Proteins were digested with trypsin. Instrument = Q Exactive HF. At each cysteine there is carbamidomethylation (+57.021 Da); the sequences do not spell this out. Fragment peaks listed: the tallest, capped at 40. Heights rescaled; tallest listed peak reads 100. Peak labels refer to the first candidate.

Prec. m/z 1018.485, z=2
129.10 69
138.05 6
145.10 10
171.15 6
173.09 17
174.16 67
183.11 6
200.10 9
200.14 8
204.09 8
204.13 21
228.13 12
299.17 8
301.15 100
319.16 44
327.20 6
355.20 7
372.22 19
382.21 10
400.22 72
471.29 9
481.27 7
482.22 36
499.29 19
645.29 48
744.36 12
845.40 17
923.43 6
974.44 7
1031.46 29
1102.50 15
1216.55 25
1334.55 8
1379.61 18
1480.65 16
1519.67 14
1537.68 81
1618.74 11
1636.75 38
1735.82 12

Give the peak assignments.
y2 at 204.13; y3 at 319.16; y4 at 482.22; y5 at 645.29; y6 at 744.36; y7 at 845.40; y8 at 974.44; y9 at 1031.46; y10 at 1102.50; y11 at 1216.55; y12 at 1379.61; y13 at 1480.65; y14 at 1537.68; y15 at 1636.75; y16 at 1735.82; b2 at 173.09; b3 at 301.15; b4 at 400.22; b5 at 499.29; y1-H2O at 129.10; y14-H2O at 1519.67; y15-H2O at 1618.74; y17-H2O(2+) at 923.43; b4-H2O at 382.21; b5-H2O at 481.27; a2 at 145.10; a4 at 372.22; a5 at 471.29; internal AQ at 200.10; internal QV-CO at 200.14; internal QV at 228.13; internal AQV at 299.17; internal QVV at 327.20

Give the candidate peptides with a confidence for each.
TAQVVGTYNAGETVYYN(deam)GK
Certainty: almost certain

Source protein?
Cell wall hydrolase (NAB2_3456, A0AAW3RB42, Lactiplantibacillus plantarum), residues 511 to 529 (not unique: other genes encoding it, 3).

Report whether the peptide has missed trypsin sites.
No missed sites.

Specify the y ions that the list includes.
y2, y3, y4, y5, y6, y7, y8, y9, y10, y11, y12, y13, y14, y15 and y16.